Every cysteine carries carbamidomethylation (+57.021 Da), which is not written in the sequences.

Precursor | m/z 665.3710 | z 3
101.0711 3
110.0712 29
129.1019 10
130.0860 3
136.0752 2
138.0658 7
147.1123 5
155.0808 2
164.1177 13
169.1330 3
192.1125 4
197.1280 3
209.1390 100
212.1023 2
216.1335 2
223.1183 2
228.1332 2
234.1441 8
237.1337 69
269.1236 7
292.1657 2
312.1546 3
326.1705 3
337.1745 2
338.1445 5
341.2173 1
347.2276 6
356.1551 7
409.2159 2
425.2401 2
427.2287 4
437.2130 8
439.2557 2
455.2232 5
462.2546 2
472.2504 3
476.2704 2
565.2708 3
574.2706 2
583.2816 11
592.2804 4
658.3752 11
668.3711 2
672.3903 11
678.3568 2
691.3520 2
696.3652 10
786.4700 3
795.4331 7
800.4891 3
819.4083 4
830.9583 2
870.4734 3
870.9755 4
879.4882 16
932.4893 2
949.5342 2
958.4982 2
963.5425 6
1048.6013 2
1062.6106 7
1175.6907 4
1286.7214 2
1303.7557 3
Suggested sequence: unknown

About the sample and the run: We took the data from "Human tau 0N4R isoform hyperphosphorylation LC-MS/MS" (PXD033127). Species of origin: Homo sapiens. Sample details: material: recombinant tau 0N4R protein; genotype: wild type tau; treatment: PKA then SAPK4 phosphorylation. For digestion, trypsin was used. Acquisition was done on Q Exactive.